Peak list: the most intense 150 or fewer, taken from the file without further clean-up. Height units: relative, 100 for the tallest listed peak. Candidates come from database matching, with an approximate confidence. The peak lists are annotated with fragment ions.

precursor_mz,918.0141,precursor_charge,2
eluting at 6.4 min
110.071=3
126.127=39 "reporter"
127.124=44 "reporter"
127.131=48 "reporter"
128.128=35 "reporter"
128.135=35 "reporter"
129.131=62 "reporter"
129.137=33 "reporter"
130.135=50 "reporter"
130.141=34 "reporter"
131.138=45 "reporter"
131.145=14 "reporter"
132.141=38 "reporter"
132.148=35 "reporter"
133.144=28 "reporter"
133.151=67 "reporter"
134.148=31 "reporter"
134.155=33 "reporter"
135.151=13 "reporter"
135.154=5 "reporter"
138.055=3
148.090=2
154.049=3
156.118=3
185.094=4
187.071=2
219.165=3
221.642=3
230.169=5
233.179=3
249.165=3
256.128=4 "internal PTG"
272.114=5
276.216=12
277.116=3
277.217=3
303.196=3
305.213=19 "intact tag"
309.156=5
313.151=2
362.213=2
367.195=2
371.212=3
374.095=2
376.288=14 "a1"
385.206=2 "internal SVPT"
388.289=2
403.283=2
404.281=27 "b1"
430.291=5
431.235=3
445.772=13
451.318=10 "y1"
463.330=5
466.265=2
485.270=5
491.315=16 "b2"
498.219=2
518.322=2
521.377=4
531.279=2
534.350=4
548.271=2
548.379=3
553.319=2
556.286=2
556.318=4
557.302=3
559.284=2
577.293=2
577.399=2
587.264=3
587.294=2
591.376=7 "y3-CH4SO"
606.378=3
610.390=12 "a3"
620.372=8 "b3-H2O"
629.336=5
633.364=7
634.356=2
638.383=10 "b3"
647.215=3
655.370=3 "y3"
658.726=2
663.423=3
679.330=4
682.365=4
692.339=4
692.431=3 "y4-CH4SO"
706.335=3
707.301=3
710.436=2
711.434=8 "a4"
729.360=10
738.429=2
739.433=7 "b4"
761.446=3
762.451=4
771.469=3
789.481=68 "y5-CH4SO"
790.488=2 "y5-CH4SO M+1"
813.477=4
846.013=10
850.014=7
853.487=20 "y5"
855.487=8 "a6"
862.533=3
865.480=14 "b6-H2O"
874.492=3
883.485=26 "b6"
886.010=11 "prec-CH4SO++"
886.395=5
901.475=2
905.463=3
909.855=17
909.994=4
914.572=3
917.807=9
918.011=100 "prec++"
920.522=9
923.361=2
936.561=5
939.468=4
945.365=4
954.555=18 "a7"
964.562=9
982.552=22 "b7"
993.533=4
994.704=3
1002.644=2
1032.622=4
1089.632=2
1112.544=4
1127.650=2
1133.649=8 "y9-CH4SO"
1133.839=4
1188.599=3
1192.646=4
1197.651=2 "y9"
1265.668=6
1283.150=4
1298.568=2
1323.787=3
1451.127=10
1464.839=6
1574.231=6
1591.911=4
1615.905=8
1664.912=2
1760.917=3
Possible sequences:
#1 (tmtpro)-VSFTGSVPTGM(ox)K(tmtpro) (prob. 0.99)
Modified residues: a TMTpro tag on the N-terminus, oxidation on M11 and a TMTpro tag on K12; Elemental formula: C69[13C]14H137N15[15N]4O24S; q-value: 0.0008; Taxon: Homo sapiens; Observed mass: 1834.014 Da; Residues the ladder does not order: G5-S6, P8-T9, G10-M11

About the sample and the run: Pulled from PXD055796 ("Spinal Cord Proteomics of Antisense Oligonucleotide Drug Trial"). The sample under study is from Homo sapiens. Proteins were proteolysed with trypsin. Spectra were acquired by HCD fragmentation; the instrument was Orbitrap Astral.